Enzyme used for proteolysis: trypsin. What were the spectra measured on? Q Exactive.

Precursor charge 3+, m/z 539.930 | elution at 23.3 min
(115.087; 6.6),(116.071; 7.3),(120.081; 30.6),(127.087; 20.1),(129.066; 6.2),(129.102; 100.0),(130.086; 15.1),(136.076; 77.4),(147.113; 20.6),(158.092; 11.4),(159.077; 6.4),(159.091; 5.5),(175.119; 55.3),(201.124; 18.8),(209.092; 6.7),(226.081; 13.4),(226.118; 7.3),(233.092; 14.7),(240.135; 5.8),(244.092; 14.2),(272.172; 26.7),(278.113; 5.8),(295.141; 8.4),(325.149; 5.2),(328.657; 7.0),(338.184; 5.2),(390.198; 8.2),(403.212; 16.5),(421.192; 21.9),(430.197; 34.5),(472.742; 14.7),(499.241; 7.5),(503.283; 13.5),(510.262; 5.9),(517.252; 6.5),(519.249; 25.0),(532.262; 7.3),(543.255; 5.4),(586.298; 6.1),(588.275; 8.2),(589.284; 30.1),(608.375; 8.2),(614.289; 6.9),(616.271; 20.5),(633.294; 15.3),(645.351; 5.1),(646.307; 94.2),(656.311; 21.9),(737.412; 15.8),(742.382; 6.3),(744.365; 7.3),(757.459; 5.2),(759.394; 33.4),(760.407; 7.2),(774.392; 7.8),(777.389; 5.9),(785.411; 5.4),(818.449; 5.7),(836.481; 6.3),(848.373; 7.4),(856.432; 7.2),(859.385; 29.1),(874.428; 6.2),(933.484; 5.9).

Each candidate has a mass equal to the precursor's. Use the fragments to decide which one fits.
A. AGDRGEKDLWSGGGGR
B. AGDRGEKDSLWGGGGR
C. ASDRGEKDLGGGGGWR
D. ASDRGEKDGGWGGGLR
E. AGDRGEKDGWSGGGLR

Option C.

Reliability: secure, 99%
Assignments:
- y1 +R, 175.119
- y5, 532.262
- y6 +G, 589.284
- y6++, 295.141
- y7 +G, 646.307
- y8 +L, 759.394
- y9 +D, 874.428
- b2 +AS, 159.077
- b4 +DR, 430.197
- b6 +GE, 616.271
- b7 +K, 744.365
- b8 +D, 859.385
- y1-NH3, 158.092
- b8-H2O++, 421.192
- a6, 588.275
- imm. W, 159.091